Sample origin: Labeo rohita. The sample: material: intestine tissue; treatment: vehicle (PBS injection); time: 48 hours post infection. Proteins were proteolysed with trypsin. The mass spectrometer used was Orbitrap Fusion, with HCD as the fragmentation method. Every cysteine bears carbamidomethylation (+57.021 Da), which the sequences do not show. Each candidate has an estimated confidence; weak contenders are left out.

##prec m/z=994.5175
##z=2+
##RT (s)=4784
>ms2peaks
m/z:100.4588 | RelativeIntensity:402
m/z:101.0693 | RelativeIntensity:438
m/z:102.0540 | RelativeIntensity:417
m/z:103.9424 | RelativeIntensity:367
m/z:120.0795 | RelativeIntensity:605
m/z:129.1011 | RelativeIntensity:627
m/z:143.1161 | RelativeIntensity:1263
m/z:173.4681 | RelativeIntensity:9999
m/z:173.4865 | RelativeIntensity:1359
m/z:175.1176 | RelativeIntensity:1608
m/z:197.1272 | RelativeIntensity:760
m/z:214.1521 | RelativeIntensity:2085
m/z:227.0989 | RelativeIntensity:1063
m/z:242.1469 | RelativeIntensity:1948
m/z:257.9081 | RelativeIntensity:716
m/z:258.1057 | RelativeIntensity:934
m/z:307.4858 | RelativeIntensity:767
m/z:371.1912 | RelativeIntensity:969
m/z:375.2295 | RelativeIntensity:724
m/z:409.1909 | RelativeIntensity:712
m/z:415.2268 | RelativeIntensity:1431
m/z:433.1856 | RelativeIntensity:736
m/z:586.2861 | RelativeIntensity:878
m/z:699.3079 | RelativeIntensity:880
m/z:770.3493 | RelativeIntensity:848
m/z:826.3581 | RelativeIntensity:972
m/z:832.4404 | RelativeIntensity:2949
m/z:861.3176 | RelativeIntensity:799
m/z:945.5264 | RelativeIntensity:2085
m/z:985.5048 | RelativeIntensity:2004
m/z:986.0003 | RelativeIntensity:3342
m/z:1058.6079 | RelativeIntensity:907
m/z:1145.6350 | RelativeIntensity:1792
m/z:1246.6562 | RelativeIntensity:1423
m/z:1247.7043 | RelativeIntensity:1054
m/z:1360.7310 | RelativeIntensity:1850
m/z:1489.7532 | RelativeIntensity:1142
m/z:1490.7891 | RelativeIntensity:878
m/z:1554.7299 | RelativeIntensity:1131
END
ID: QLEQENTSLITEINSIR (0.99)
Chemical formula: C83H142N24O32 | Theoretical neutral mass: 1987.0222 Da | Error: -0.9 ppm | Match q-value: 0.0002 | Measured neutral mass: 1987.020 Da | Order taken from the database: Q1-L2, N6-T7, T11-N14, S15-I16
Assignments: 986.0003 (p-NH3++); 832.4404 (y7+); 214.1521 (a2+); 945.5264 (y8+); 985.5048 (p-H2O++); 242.1469 (b2+); 1360.7310 (y12+); 1145.6350 (y10+); 175.1176 (y1+); 1489.7532 (y13+); 826.3581 (b7-NH3+); 371.1912 (b3+); 258.1057 (internal EQ); 1058.6079 (y9+); 375.2295 (y3+); 101.0693 (a1+); 102.0540 (Imm-E)